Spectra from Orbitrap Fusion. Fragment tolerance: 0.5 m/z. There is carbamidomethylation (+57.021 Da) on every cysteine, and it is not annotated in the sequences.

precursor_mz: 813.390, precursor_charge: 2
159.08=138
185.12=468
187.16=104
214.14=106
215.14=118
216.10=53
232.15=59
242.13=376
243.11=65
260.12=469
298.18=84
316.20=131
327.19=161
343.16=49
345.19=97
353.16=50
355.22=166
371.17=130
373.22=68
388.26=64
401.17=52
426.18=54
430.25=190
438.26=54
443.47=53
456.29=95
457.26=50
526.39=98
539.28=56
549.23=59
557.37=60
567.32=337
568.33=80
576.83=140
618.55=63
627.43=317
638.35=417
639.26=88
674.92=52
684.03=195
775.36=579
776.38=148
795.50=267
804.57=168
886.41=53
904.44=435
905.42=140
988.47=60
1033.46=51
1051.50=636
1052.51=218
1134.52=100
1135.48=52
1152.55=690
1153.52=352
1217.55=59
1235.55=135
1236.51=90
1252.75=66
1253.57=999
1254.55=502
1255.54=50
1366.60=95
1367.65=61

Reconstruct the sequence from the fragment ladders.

The 2+ precursor ion, m/z 813.390, has neutral mass 1624.765 Da.

We read the y series from the C-terminus, starting from water plus a proton (19.018):
y ion 185.12: +166.10 = residues not identified by this step
y ion 316.20: +131.08 = M
y ion 430.25: +114.05 = N
y ion 567.32: +137.07 = H
y ion 638.35: +71.03 = A
y ion 775.36: +137.01 = H
y ion 904.44: +129.08 = E
y ion 1051.50: +147.06 = F
y ion 1152.55: +101.05 = T
y ion 1253.57: +101.02 = T
y ion 1366.60: +113.03 = L/I
Going from the last y ion to the whole peptide (MH+): 259.17 = a gap, perhaps C(+57.02) + V, or K/Q + M

b ladder from the N-terminus, baseline proton = 1.007:
b2 159.08: +158.07 = a gap, perhaps A + S, or G + T
b3 260.12: +101.04 = T
b4 373.22: +113.10 = L/I
b ion 988.47: +615.25 = residues not identified by this step

Sequence with mass gaps: (158.07 Da)TLTTFEHAHNM(166.10 Da). L = Leu or Ile.

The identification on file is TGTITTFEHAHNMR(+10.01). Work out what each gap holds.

158.07 = TG (calculated 158.069)
166.10 = R(+10.01) (calculated 166.109)
Total: 1624.766 Da calculated, 1624.765 Da from the precursor.

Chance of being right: 0.99
Annotated peaks:
159.08,b2
185.12,y1
232.15,a3
242.13,b3-18
260.12,b3
298.18,y2-18
316.20,y2
345.19,a4
355.22,b4-18
373.22,b4
430.25,y3
456.29,b5-18
526.39,y8^2
549.23,y4-18
557.37,b6-18
567.32,y4
568.33,y4 isotope
576.83,y9^2
627.43,y10^2
638.35,y5
639.26,y5 isotope
674.92,y11-18^2
684.03,y11^2
775.36,y6
776.38,y6 isotope
804.57,precursor-18^2
886.41,y7-18
904.44,y7
905.42,y7 isotope
988.47,b9
1033.46,y8-18
1051.50,y8
1052.51,y8 isotope
1134.52,y9-18
1152.55,y9
1153.52,y9 isotope
1235.55,y10-18
1236.51,y10-18 isotope
1253.57,y10
1254.55,y10 isotope
1366.60,y11
1367.65,y11 isotope